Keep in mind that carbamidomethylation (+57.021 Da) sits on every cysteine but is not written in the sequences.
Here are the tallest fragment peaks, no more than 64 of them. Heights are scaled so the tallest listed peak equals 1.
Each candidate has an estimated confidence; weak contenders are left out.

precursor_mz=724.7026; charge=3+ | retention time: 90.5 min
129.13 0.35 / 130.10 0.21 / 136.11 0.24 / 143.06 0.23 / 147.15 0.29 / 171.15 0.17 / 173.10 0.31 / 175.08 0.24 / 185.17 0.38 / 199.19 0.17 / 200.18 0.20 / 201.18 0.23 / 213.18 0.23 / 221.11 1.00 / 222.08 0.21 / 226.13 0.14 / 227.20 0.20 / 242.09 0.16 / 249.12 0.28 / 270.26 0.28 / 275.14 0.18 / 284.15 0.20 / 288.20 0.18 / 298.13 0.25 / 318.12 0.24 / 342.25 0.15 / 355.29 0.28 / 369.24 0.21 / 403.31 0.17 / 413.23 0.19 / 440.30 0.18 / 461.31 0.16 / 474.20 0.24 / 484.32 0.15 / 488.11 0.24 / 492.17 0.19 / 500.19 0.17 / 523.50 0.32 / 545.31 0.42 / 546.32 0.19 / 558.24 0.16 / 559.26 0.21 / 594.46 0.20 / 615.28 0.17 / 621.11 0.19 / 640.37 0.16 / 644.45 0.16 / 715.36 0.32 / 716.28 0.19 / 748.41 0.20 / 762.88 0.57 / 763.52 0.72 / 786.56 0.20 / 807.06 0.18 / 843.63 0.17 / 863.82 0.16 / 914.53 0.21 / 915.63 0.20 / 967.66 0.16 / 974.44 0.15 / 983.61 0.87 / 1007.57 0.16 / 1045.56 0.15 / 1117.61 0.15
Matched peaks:
- y(1)+ +K, 147.15
- y(3)+ +GA, 275.14
- y(4)+ +Q, 403.31
- y(5)+ +A, 474.20
- y(6)+ +A, 545.31
- y(7)+ +V, 644.45
- y(8)+ +A, 715.36
- y(9)+ +A, 786.56
- y(11)+ +GA, 914.53
- b(2)+ +IG, 171.15
- b(7)+, 748.41
- b(9)+ +PE, 974.44
- b(10)+ +A, 1045.56
- b(10)++, 523.50
- b(12)++ +AA, 594.46
- y(1)-H2O+, 129.13
- y(2)-NH3+, 201.18
- b(6)-H2O+, 615.28
- a(2)+, 143.06
- a(3)+ or y(2)-H2O+, 200.18
- imm. Y, 136.11
- y(6)+ isotope, 546.32
- y(8)+ isotope, 716.28
Candidates: {"IGGEYLDPEAAAAGAAAVAAQGAK": 0.99}
Calculated monoisotopic mass: 2171.0859 Da
Precursor mass error: +0.1 ppm
Matched intensity: 33%
Cleavages seen: 14 of 23
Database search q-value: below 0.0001
Protein: 2,3-bisphosphoglycerate-dependent phosphoglycerate mutase (gpmA, A0QR00)
Location: 223-246
Protein's organism: Mycolicibacterium smegmatis

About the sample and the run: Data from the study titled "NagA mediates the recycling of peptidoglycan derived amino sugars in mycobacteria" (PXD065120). Biological source: Mycolicibacterium smegmatis. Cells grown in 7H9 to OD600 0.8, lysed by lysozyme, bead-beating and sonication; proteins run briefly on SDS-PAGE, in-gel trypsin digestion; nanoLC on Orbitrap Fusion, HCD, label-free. Digestion of the proteins employed trypsin. Spectra from Orbitrap Fusion. Fragments were measured at unit resolution, so match them within 0.5 m/z.